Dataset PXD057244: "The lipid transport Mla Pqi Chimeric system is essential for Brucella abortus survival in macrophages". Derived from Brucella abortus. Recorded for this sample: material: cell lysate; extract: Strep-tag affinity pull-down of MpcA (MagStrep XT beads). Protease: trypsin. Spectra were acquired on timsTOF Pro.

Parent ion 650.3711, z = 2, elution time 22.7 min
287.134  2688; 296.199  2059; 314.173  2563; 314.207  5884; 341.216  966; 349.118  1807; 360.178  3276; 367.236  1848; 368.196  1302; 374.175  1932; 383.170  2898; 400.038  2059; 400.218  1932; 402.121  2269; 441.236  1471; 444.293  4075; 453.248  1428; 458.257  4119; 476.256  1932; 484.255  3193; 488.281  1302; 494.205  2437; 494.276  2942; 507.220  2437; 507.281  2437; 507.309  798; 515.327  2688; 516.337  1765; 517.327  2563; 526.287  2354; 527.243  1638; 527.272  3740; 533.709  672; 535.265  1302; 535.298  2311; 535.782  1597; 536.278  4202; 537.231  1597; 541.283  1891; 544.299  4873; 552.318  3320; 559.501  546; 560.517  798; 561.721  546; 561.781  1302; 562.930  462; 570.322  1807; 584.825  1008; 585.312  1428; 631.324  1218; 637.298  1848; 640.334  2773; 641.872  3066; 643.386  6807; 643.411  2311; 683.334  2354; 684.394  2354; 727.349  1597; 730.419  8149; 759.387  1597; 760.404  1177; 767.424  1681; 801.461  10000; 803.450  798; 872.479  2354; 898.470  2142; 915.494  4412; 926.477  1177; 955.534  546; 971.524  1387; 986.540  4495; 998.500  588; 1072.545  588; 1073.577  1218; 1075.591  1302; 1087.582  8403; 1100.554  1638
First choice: LVTANASQAVAVR
Conf.: 99%
Modified residues: none; Precursor mass error: -2.3 ppm; Explained intensity: 50%; Cleavages seen: 9 of 12; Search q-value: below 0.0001; Taxon: Brucella abortus; Stretches of unproven order: L1-V2, A11-R13
Fragment ions:
* 287.134 = internal TAN
* 296.199 = b3-H2O
* 314.207 = b3
* 341.216 = internal AVAV
* 367.236 = b4-H2O
* 444.293 = y4
* 458.257 = y9++
* 515.327 = y5
* 535.298 = y11-H2O++
* 535.782 = y11-NH3++
* 544.299 = y11++
* 552.318 = b6-H2O
* 570.322 = b6
* 584.825 = y12-H2O++
* 585.312 = y12-NH3++
* 640.334 = b7-NH3
* 641.872 = precursor-NH3++
* 643.386 = y6
* 730.419 = y7
* 801.461 = y8
* 898.470 = y9-NH3
* 915.494 = y9
* 955.534 = b10
* 986.540 = y10
* 1087.582 = y11